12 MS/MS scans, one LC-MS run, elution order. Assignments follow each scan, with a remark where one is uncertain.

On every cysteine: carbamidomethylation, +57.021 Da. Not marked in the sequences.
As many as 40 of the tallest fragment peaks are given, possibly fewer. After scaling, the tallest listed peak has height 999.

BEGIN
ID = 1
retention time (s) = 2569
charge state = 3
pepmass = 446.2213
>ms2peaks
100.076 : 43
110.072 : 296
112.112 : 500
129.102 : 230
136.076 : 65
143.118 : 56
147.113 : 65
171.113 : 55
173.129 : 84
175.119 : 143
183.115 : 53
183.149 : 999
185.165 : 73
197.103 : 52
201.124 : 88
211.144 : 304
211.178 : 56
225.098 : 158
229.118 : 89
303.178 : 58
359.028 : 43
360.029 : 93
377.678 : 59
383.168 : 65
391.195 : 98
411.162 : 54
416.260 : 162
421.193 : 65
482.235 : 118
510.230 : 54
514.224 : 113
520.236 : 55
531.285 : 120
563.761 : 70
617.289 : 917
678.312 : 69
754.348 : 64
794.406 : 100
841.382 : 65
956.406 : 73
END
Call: [+26.0157]-ALVADSHPESER, fair, 80%; else anything else, speculative, 20%
Fragment matches:
175.119 → y1
391.195 → y3
520.236 → y4
617.289 → y5
754.348 → y6
377.678 → y6^2
841.382 → y7
421.193 → y7^2
956.406 → y8
514.224 → y9^2
563.761 → y10^2
211.144 → b2
183.149 → a2
143.118 → int(VA-CO)
171.113 → int(VA)
197.103 → int(SH-CO)
225.098 → int(SH)
411.162 → int(ADSH)
110.072 → imm H

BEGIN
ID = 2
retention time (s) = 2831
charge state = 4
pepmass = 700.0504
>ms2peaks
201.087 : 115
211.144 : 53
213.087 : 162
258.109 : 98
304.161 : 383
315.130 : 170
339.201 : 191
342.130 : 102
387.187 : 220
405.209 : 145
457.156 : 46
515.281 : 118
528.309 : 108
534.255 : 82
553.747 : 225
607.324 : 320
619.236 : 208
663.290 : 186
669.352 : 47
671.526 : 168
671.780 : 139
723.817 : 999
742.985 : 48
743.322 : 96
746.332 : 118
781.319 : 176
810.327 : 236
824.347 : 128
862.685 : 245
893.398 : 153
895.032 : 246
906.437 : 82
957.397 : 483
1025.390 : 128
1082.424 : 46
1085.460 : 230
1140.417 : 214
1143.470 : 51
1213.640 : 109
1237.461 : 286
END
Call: IPDEN[+0.9840]GHDRAEDPQDEQERMEER isolated at M+1, good, 90%
Protein's organism: Mus musculus
Fragment matches:
304.161 → y2
723.817 → y11^2
781.319 → y12^2
1085.460 → y17^2
742.985 → y18^3
824.347 → y20^3
862.685 → y21^3
895.032 → y22^3
671.526 → y22^4
211.144 → b2
553.747 → b10^2
342.130 → int(PDE)
457.156 → int(PDEN[+0.9840])
671.780 → y22^4 M+1
743.322 → y18^3 M+1

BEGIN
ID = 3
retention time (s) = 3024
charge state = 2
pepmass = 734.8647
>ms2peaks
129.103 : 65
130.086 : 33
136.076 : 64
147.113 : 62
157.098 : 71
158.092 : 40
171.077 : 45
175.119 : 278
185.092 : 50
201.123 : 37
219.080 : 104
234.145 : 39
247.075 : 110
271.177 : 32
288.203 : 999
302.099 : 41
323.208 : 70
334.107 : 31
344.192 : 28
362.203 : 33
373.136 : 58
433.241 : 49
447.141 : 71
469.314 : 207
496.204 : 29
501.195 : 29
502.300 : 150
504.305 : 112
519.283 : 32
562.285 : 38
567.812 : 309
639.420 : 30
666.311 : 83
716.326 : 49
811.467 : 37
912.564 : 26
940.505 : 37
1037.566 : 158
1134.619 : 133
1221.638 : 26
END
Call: DMSPPEGDVAPPKK isolated at M+1, firm, 99%
Protein's organism: Mus musculus
Fragment matches:
147.113 → y1
469.314 → y4
639.420 → y6
811.467 → y8
940.505 → y9
1037.566 → y10
519.283 → y10^2
1134.619 → y11
567.812 → y11^2
247.075 → b2
334.107 → b3
129.103 → y1-H2O
130.086 → y1-NH3
219.080 → a2
302.099 → int(EGD)
323.208 → int(PPK)
496.204 → int(PPEGD)

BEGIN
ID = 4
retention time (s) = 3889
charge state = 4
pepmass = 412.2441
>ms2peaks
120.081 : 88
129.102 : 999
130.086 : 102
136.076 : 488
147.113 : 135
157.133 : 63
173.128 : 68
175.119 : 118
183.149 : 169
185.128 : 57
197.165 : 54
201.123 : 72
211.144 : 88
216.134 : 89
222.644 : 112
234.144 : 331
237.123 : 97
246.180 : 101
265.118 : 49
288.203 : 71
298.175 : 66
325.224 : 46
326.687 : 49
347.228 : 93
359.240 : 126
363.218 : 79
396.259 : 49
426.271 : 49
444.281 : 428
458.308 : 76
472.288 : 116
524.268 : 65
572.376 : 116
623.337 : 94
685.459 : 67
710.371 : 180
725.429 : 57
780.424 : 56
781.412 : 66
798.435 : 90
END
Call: KLAT[-18.0106]ATETYIKPISK, speculative, 30%; else KLATAT[-18.0106]ETYIKPISK, speculative, 20%; else KLATATET[-18.0106]YIKPISK, speculative, 20%; else KLATATE[-18.0106]TYIKPISK, speculative, 15%
Protein's organism: Mus musculus
Fragment matches (best match):
147.113 → y1
234.144 → y2
347.228 → y3
444.281 → y4
222.644 → y4^2
572.376 → y5
685.459 → y6
396.259 → b4
798.435 → b8
129.102 → y1-H2O
130.086 → y1-NH3
216.134 → y2-H2O
426.271 → y4-H2O
780.424 → b8-H2O
781.412 → b8-NH3
157.133 → int(LA-CO)
173.128 → int(IS-CO)
183.149 → int(PI-CO)
185.128 → int(LA)
201.123 → int(IS)
211.144 → int(PI)
237.123 → int(TY-CO)
265.118 → int(TY)
298.175 → int(PIS)
136.076 → imm Y

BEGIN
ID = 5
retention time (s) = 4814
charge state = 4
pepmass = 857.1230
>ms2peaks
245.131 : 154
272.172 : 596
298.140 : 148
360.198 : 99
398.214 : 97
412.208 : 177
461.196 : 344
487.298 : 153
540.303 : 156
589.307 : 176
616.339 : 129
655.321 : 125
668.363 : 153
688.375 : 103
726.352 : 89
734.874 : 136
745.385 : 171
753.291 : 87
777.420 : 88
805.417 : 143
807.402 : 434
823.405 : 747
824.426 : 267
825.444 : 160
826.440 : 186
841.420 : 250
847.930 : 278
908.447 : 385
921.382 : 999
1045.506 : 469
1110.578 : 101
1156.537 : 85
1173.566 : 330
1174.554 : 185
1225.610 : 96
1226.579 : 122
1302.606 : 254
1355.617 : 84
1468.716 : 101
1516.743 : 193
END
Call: no confident match

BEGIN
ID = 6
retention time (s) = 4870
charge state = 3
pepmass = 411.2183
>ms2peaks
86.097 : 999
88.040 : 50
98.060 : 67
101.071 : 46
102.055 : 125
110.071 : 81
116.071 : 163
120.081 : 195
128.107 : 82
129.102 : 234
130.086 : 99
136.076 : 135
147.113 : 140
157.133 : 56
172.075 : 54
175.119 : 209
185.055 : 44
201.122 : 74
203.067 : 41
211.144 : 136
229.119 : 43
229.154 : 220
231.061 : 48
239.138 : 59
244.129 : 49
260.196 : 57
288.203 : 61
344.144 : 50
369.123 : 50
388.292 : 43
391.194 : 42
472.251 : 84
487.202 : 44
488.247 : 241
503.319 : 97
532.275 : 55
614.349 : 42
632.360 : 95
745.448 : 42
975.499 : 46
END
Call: [+42.0106]-TIDDLEDKLK, good, 85%; else anything else, speculative, 15%
Error: -1.0 ppm
Fragment matches:
147.113 → y1
260.196 → y2
388.292 → y3
503.319 → y4
632.360 → y5
745.448 → y6
975.499 → y8
487.202 → b4
129.102 → y1-H2O
130.086 → y1-NH3
614.349 → y5-H2O
239.138 → b2-H2O
116.071 → a1
229.154 → a2
201.122 → int(ID-CO)
203.067 → int(DD-CO)
229.119 → int(ID)
231.061 → int(DD)
244.129 → int(DK)
344.144 → int(IDD)
86.097 → imm L/I
88.040 → imm D
102.055 → imm E

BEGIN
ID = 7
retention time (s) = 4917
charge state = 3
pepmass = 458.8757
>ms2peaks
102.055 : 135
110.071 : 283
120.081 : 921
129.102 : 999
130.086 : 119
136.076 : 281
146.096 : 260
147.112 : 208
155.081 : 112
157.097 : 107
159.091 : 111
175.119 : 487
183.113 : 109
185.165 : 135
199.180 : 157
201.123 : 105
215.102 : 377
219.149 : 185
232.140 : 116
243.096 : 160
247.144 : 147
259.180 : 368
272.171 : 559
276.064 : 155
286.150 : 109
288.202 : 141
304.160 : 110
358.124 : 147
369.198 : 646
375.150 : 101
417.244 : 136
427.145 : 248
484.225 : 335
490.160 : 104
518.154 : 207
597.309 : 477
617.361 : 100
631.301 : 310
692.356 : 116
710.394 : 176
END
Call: [+26.0157]-SEDCFILDHGR, good, 90%
Error: +1.4 ppm; Protein's organism: Mus musculus
Fragment matches:
175.119 → y1
232.140 → y2
369.198 → y3
484.225 → y4
597.309 → y5
710.394 → y6
243.096 → b2
358.124 → b3
518.154 → b4
215.102 → a2
490.160 → a4
276.064 → int(DC)
102.055 → imm E
110.071 → imm H
120.081 → imm F

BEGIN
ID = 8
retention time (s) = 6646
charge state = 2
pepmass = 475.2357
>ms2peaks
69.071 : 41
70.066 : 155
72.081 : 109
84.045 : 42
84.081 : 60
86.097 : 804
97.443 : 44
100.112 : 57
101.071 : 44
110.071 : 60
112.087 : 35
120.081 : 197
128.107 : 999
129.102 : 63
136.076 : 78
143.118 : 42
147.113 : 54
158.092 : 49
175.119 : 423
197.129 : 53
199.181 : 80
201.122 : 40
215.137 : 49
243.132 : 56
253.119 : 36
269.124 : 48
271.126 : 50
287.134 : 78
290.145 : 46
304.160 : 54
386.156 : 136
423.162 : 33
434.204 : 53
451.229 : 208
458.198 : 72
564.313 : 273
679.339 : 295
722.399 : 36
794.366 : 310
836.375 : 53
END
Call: [+42.0106]-IDDIFER, good, 90%
Error: +1.7 ppm
Fragment matches:
175.119 → y1
304.160 → y2
451.229 → y3
564.313 → y4
679.339 → y5
794.366 → y6
271.126 → b2
386.156 → b3
158.092 → y1-NH3
287.134 → y2-NH3
434.204 → y3-NH3
253.119 → b2-H2O
128.107 → a1
243.132 → a2
84.045 → imm E-H2O
86.097 → imm L/I
112.087 → imm R-NH3
120.081 → imm F

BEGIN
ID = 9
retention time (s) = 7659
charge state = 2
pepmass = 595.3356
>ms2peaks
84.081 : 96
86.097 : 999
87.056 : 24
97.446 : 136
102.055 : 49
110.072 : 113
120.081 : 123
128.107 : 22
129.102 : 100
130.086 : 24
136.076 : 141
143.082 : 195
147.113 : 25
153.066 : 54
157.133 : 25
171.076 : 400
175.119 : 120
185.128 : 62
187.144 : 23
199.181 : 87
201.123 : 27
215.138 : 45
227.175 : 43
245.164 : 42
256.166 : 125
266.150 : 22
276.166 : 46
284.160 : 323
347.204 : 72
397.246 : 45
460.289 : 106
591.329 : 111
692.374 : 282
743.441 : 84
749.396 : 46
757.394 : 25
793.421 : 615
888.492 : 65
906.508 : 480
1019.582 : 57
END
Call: [+42.0106]-GAILTTMLATR, fair, 75%; else anything else, speculative, 25%
Fragment matches:
175.119 → y1
276.166 → y2
347.204 → y3
460.289 → y4
591.329 → y5
692.374 → y6
793.421 → y7
906.508 → y8
1019.582 → y9
171.076 → b2
284.160 → b3
397.246 → b4
888.492 → y8-H2O
153.066 → b2-H2O
266.150 → b3-H2O
143.082 → a2
256.166 → a3
157.133 → int(AI-CO)
185.128 → int(AI)
187.144 → int(LT-CO)
199.181 → int(IL-CO)
215.138 → int(LT)
227.175 → int(IL)
86.097 → imm L/I

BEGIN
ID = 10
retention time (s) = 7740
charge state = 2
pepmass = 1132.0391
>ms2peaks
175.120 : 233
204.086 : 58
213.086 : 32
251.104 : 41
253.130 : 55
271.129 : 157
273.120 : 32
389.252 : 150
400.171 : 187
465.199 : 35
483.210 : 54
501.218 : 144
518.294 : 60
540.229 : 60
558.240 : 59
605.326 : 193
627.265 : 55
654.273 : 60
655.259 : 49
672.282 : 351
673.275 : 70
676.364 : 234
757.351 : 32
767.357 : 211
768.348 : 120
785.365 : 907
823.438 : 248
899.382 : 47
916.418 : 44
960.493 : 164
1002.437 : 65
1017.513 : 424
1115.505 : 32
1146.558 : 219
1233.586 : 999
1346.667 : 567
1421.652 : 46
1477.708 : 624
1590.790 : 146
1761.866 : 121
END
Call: unidentified

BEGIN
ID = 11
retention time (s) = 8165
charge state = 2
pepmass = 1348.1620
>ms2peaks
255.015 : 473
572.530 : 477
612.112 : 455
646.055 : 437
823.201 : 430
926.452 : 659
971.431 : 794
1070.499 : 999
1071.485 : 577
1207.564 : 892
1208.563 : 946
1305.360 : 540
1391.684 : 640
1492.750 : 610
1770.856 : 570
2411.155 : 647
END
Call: APVDDVTLDYLTALHVAAHCGHYR isolated at M+1, good, 90%
Protein's organism: Mus musculus
Fragment matches:
971.431 → y8
1070.499 → y9
1207.564 → y10
1391.684 → y12
1492.750 → y13
926.452 → b9
1208.563 → y10 M+1

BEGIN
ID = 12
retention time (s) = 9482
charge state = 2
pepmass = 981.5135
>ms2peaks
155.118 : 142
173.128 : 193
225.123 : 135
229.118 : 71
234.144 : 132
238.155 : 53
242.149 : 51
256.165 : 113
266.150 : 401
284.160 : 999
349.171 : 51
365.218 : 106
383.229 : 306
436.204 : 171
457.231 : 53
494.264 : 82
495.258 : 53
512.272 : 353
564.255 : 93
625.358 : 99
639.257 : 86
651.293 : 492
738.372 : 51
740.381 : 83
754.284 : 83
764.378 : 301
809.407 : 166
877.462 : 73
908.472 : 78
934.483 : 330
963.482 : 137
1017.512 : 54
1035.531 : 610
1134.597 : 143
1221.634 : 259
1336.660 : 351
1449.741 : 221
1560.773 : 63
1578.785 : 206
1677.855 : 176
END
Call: VPSVLTSHSSKM[+15.9949]EAGISSK isolated at M+1, fair, 65%; else anything else, speculative, 35%
Fragment matches:
234.144 → y2
1578.785 → y15
1677.855 → y16
284.160 → b3
383.229 → b4
764.378 → b15^2
1560.773 → y15-H2O
266.150 → b3-H2O
365.218 → b4-H2O
256.165 → a3
242.149 → int(AGI)

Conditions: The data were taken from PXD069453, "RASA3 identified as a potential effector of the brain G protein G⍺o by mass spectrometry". Biological source: Mus musculus. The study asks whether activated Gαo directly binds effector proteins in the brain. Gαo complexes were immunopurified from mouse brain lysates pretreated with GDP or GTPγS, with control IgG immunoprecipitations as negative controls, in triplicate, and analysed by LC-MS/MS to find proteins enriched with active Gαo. Cleaved with trypsin. Data were collected with HCD fragmentation on Q Exactive Plus.